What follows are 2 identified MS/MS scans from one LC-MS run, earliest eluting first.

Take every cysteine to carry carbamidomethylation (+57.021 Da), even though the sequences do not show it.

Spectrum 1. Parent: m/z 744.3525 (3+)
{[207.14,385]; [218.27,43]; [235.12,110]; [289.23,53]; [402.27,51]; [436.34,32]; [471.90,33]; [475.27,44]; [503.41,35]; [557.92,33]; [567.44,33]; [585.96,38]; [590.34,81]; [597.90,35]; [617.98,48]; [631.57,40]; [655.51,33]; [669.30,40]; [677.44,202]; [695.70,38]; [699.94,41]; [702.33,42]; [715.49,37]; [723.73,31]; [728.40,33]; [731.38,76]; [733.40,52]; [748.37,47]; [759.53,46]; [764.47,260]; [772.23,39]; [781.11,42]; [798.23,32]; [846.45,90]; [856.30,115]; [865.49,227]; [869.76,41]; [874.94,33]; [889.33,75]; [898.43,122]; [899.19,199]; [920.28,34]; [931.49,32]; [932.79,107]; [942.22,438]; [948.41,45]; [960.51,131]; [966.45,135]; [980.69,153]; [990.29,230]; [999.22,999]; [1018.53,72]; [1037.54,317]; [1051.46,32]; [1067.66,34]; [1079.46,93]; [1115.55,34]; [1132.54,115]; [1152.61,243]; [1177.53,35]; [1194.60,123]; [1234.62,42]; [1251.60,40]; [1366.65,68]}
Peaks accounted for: y2 = 218.27, y3 = 289.23, y4 = 402.27, y5 = 503.41, y6 = 590.34, y7 = 677.44, y8 = 764.47, y9 = 865.49, y10 = 980.69, y11 = 1037.54, y12 = 1152.61, y15 2+ = 748.37, y18 2+ = 898.43, y19 2+ = 942.22, y20 2+ = 999.22, b2 = 235.12, b4 = 436.34, b9 = 966.45, b10 = 1079.46, b11 = 1194.60, b11 2+ = 597.90, b12 = 1251.60, y20-H2O 2+ = 990.29, b5-H2O = 475.27, b9-H2O = 948.41, b11-NH3 = 1177.53, a2 = 207.14, b17-H2O 2+ or b17-NH3 2+ = 856.30
Peptide: SFNSGSRETLN(+0.98)GDTSSSTLAAK
Estimated confidence: high
Theoretical neutral mass: 2230.0349 Da
Cleavages seen: 16 of 21
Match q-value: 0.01
Measured neutral mass: 2230.036 Da

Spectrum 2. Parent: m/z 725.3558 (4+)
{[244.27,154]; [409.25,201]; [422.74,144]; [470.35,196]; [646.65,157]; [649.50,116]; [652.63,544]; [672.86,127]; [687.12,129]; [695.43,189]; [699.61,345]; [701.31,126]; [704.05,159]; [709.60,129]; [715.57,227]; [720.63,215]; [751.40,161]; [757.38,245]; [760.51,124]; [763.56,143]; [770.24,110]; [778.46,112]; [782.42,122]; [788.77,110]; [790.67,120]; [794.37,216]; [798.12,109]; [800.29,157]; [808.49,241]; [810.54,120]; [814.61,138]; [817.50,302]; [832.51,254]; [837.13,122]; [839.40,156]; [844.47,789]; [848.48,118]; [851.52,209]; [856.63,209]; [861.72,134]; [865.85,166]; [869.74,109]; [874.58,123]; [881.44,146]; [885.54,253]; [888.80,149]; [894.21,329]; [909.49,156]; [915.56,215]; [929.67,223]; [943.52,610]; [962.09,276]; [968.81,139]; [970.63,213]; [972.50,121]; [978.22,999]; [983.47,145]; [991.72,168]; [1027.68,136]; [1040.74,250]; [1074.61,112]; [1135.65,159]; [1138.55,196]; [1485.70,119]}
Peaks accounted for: y2 = 244.27, y4 = 470.35, y7 = 817.50, y10 = 1074.61, y16 2+ = 894.21, y17 2+ = 929.67, y18 2+ = 978.22, y18 3+ = 652.63, y19 2+ = 1027.68, b7 = 844.47, b7 2+ = 422.74, b8 = 943.52, b18 2+ = 991.72, a8 = 915.56
Peptide: LARMNEEVPATESEHETGVPHLPEPK with an M+1 precursor
Estimated confidence: fairly high
Theoretical neutral mass: 2896.4025 Da
Cleavages seen: 9 of 25
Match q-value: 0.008
Measured neutral mass: 2897.394 Da (M+1 peak)

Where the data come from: In terms of species, the sample is from Pogona vitticeps. The study profiles transcriptome and proteome changes across the hibernation season in a reptile, the central bearded dragon. Brain, heart and skeletal muscle were taken from three male animals per time point; proteomics compared late hibernation with 2 months post-arousal using label-free quantification. Tissue homogenized in RIPA buffer with protease inhibitors, trypsin digestion, nanoLC C18 60 min gradient, Orbitrap Fusion Lumos positive DDA, HCD with ion-trap MS2, label-free quantification, Mascot search. Peptides were generated by digestion with trypsin. The peptides were measured on Orbitrap Fusion Lumos. The fragment scans are low resolution (about ±0.5 m/z).